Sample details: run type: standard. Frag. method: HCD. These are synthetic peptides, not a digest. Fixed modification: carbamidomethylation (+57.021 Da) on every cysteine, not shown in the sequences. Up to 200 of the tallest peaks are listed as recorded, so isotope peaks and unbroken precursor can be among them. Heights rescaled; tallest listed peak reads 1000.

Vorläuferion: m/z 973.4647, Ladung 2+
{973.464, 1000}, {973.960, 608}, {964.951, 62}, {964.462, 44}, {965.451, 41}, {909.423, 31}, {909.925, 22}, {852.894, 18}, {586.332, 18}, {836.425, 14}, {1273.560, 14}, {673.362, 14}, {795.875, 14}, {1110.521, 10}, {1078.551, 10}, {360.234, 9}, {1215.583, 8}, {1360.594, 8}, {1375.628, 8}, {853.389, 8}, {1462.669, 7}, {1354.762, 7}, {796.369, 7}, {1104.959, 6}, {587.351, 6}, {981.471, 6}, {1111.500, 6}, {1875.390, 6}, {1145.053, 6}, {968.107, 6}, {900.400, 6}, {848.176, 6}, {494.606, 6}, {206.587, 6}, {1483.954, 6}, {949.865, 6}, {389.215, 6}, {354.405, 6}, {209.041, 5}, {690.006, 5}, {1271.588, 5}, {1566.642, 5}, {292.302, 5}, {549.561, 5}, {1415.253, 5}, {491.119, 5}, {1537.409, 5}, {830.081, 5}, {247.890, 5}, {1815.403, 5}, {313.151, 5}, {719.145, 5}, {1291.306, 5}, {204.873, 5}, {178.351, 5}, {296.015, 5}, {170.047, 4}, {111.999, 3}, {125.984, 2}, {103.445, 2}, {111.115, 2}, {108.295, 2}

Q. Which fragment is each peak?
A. 360.23 [y3+] | 586.33 [y5+] | 673.36 [y6+] | 836.43 [y7+] | 1078.55 [y9+] | 1375.63 [y11+] | 1462.67 [y12+] | 795.88 [y14++] | 852.89 [y15++] | 909.42 [y16++] | 981.47 [b10+] | 1273.56 [b12+] | 1360.59 [b13+] | 900.40 [b17++] | 964.46 [p-H2O++] | 964.95 [p-NH3++] | 973.46 [p++] | 853.39 [y15++ isotope] | 909.93 [y16++ isotope] | 965.45 [p-NH3++ isotope] | 973.96 [p++ isotope]

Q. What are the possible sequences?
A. {"AGLNGASCHLEYSPERGK": 0.99}

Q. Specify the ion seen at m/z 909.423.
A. m/z 909.423 represents y16++, namely the last 16 residues (LNGASCHLEYSPERGK), charge 2+.

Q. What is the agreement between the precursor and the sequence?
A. The calculated m/z comes out at 973.4629, for an error of +1.9 ppm.